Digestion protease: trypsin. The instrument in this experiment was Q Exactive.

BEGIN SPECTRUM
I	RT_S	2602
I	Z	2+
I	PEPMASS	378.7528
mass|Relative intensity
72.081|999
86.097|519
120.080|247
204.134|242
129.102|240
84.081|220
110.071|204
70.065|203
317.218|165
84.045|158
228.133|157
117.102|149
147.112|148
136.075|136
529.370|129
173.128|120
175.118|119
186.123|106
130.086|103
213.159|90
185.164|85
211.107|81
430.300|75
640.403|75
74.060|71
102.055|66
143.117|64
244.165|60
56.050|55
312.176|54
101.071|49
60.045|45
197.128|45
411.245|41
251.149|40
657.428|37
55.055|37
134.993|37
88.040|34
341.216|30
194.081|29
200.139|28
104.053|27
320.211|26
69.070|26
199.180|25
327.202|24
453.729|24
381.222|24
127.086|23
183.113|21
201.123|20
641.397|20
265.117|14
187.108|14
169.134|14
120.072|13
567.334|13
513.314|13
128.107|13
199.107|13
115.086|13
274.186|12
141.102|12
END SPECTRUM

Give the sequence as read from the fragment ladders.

Precursor neutral mass is 755.491 Da (m/z 378.7528, charge state 2+).

The y series goes from the C-terminus, and its starting value is water plus a proton (19.018):
y1 147.112: +128.094 = K
y2 204.134: +57.022 = G
y3 317.218: +113.084 = L/I
y4 430.300: +113.082 = L/I
y5 529.370: +99.070 = V
y6 657.428: +128.058 = Q
Taking the last y ion from MH+ leaves 99.07 = V

With a proton (1.007) as the starting point, the b ladder from the N-terminus reads:
b2 228.133: +227.126 = possibly A + R, or L/I + N, or Q + V
b3 327.202: +99.069 = V

This spectrum was matched to VQVLIGK, which has a computed mass of 755.491 Da. Telling L from I takes more than these masses.

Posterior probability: 99%
Fragment assignments:
- imm(V), 72.08
- imm(Q-NH3), 84.05
- imm(K-NH3), 84.08
- imm(L/I), 86.10
- imm(Q), 101.07
- y1-H2O, 129.10
- y1-NH3, 130.09
- y1, 147.11
- internal VL-CO, 185.16
- y2-H2O, 186.12
- y2-NH3, 187.11
- a2, 200.14
- y2, 204.13
- b2-NH3, 211.11
- internal VL, 213.16
- b2, 228.13
- y3, 317.22
- b3, 327.20
- internal QVL, 341.22
- y4, 430.30
- y5, 529.37
- y6-NH3, 640.40
- y6, 657.43